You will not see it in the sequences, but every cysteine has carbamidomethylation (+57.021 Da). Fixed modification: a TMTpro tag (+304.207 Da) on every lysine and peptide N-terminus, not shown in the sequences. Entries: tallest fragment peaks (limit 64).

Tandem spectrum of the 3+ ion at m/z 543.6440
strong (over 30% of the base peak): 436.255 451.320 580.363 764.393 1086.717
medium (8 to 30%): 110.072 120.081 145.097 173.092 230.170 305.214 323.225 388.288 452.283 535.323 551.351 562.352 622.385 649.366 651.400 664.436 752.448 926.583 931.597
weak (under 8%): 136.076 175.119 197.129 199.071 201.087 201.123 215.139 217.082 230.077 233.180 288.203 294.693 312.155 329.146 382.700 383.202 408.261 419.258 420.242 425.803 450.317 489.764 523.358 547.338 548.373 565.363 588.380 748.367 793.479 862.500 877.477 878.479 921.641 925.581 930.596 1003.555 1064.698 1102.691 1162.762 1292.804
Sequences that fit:
1) MVNDLTAQ(+0.98)K	0.99
PTMs: deamidation on Q8 | Molecular formula: C58[13C]14H123N13[15N]4O22S | Precursor mass error: +0.1 ppm | Share of listed intensity explained: 56% | From protein: Myosin heavy chain, cardiac muscle isoform isoform X3 (LOC103050634, A0A9F2QWV4) | Protein positions: 1359-1367 | Organism: Python bivittatus | Precursor neutral mass: 1627.910 Da | Residues whose order the peaks leave open: none
Peak annotations:
mz,ion
145.097,internal-TA-CO
173.092,internal-TA
197.129,internal-LT-H2O
201.087,internal-AQ(+0.98)
215.139,internal-LT
230.077,internal-ND
305.214,intact tag
329.146,internal-VND
408.261,a1+
436.255,b1+
451.320,y1+
535.323,b2+
562.352,y2-H2O+
580.363,y2+
649.366,b3+
651.400,y3+
752.448,y4+
764.393,b4+
877.477,b5+

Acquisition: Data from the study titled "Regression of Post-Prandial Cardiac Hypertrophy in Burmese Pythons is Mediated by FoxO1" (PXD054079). Sample organism: Python bivittatus. The sample: material: heart ventricle tissue; mixed: pooled feeding timepoints (TMT multiplex). Proteins were digested with trypsin. These spectra were measured on Q Exactive HF-X. These are deconvoluted peaks, so an ion of higher charge, the precursor included, can appear at its 1+ m/z.